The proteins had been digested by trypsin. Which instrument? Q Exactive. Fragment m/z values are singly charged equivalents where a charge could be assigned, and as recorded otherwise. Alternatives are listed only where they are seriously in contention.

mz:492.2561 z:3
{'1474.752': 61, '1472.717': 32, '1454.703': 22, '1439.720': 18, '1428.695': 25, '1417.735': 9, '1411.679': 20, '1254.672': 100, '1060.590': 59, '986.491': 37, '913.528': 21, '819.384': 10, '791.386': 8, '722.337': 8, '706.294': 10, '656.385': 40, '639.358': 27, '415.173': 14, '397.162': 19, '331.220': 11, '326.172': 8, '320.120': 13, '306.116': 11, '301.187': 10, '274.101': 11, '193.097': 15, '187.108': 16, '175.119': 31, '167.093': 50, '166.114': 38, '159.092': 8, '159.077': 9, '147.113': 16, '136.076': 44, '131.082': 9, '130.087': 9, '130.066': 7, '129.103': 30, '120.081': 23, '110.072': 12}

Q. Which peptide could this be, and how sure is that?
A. GYH(+57.02)FSGIPLDRR (85%)

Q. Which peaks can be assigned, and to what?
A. 1254.67 y10, 1474.75 prec, 1060.59 y9, 136.08 immonium Y, 656.39 y5, 166.11 y2++, 175.12 y1, 639.36 y5-NH3, 120.08 immonium F, 913.53 y8, 397.16 b3-H2O, 193.10 a2, 415.17 b3, 110.07 immonium H, 331.22 y2, 706.29 b6, 819.38 b7, 1417.74 y11, 791.39 a7, 326.17 int(PLD)

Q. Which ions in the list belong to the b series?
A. b3, b6 and b7.

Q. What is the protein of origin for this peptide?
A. Acetyl-CoA carboxylase, putative (Tb08.10K10.720, Q57YR7), residues 783 to 794.

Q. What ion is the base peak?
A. m/z 1254.672 is due to y10, that is, the last 10 residues (HFSGIPLDRR), charge 1+.